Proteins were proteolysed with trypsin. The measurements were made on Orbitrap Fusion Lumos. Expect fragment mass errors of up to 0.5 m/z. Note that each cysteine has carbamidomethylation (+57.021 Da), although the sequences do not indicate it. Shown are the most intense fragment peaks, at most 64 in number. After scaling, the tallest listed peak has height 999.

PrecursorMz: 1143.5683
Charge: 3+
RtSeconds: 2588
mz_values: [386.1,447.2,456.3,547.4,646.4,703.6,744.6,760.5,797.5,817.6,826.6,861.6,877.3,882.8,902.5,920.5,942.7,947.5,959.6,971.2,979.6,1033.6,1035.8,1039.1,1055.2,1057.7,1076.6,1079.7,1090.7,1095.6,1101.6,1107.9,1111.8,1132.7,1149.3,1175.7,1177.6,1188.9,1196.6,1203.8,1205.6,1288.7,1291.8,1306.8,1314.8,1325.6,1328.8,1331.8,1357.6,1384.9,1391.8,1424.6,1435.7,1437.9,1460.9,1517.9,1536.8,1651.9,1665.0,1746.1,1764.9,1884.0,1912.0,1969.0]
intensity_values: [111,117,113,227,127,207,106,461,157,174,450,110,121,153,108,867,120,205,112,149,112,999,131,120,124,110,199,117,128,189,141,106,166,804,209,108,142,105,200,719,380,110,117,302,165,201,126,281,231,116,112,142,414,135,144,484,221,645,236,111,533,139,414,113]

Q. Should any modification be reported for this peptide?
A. The answer is no.

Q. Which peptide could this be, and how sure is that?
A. AGVVETSFREETETDLFGEQAVLCGGVTSLVK, probability 95%

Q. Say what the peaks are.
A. b5 (456.3), y5 (547.4), y6 (646.4), y7 (703.6), y8 (760.5), b15++ (826.6), y9-H2O (902.5), y9 (920.5), y10 (1033.6), b10 (1076.6), y11 (1132.7), b21++ (1149.3), y12 (1203.8), b11 (1205.6), b12-H2O (1288.7), b12 (1306.8), y13-NH3 (1314.8), y13 (1331.8), b13 (1435.7), y14 (1460.9), y15 (1517.9), b14 (1536.8), b15 (1651.9), y16 (1665.0), b16 (1764.9), b17 (1912.0), b18 (1969.0)